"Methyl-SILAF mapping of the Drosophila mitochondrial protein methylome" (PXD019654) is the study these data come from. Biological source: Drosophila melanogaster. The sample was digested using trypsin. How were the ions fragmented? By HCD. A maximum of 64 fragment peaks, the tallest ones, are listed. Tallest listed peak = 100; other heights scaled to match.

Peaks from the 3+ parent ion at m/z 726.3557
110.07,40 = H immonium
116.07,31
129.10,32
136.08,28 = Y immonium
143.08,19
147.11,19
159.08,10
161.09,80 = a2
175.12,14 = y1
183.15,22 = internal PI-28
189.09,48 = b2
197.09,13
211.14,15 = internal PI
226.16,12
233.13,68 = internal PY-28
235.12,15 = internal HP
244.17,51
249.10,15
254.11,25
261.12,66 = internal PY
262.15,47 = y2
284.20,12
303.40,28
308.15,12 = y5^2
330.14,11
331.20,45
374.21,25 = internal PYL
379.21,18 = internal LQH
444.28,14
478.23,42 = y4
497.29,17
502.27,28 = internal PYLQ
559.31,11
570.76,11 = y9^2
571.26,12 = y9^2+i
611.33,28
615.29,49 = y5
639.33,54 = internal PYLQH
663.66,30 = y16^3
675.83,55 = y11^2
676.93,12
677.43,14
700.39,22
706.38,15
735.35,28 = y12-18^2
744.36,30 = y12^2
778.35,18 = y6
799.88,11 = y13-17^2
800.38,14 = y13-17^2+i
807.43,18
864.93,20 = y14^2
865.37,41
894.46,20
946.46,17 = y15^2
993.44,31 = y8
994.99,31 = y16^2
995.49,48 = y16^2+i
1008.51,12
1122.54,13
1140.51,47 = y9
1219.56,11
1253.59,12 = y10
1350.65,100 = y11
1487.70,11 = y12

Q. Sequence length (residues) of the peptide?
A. Number of residues: 18.

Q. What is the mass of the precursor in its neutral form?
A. Neutral mass: 2176.045 Da; formula: (m/z − 1.00728) × 3.

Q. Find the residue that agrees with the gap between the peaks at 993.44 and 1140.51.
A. Spacing 147.07 -> phenylalanine (F), residue mass 147.07.

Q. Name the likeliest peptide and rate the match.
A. {"TSPYLQHPIFQSYHSESR": "99%"}